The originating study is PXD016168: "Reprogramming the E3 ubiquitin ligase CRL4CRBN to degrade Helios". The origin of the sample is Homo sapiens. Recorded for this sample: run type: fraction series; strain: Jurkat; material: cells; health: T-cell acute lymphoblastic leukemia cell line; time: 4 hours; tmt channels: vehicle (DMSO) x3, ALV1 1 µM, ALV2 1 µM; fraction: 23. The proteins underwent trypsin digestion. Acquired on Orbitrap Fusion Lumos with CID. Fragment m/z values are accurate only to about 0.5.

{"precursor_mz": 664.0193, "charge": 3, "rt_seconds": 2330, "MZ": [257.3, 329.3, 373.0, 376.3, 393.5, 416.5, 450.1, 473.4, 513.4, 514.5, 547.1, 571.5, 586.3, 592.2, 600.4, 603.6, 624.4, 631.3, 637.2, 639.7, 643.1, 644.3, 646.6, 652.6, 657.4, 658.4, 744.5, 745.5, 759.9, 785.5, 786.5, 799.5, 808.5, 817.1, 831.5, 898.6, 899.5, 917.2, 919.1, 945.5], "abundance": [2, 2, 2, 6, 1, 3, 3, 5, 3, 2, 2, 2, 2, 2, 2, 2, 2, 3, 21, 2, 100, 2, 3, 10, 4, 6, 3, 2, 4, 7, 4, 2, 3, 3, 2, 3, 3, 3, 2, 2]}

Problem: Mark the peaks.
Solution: 376.3 y1 +K(tmt), 513.4 y2 +H, 600.4 y3 +S, 744.5 y5 +SG, 831.5 y6 +S, 945.5 y7 +N, 817.1 y13²⁺, 586.3 b3 +(tmt)-QDL, 785.5 b5 +AQ, 898.6 b6 +L, 745.5 y5 13C, 786.5 b5 13C

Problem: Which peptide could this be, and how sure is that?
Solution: (tmt)-QDLAQLM(ox)NSSGSHK(tmt) 99%

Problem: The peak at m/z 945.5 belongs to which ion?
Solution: m/z 945.5 is due to y7, that is, the last 7 residues (NSSGSHK), charge 1+.

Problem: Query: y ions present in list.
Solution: y1, y2, y3, y5, y6, y7 and y13.